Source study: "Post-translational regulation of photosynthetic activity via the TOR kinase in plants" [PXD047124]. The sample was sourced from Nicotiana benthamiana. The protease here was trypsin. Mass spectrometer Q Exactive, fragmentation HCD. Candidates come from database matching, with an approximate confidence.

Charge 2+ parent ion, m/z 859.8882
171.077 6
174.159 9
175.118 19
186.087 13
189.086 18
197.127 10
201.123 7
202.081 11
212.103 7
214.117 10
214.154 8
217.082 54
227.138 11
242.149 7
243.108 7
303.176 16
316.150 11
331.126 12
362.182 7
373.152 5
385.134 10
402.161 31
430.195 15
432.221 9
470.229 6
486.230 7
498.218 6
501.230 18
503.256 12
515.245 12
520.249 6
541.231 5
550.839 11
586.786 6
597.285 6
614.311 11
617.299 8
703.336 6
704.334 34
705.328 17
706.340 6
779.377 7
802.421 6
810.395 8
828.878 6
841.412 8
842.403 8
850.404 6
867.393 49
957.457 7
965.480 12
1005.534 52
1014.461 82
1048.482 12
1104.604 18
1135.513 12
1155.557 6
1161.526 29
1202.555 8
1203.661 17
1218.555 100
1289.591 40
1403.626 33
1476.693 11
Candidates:
1. SEVNAGFFYSNAEQR | 99%
Modified residues: none | Formula: C75H107N21O26 | Calculated mass: 1717.7696 Da | Precursor error: -4.5 ppm | Share of listed intensity explained: 59% | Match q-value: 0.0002 | Precursor neutral mass: 1717.762 Da | Residues whose order the peaks leave open: S1-E2
Assigned peaks:
mz,ion
175.12,y1
303.18,y2
432.22,y3
503.26,y4
617.30,y5
704.33,y6
867.39,y7
1014.46,y8
1161.53,y9
1218.56,y10
1289.59,y11
1403.63,y12
217.08,b2
316.15,b3
430.20,b4
501.23,b5
705.33,b7
486.23,y4-NH3
541.23,b6-NH3
189.09,a2
186.09,NA internal
214.12,VN internal
243.11,NAG internal
Probably co-isolated: SNEAIVVPTQVNYVGK (2+, m/z 859.46): b2 202.08, b3 331.13, b4 402.16, b5 515.25, b6 614.31, y9 1005.53, y10 1104.60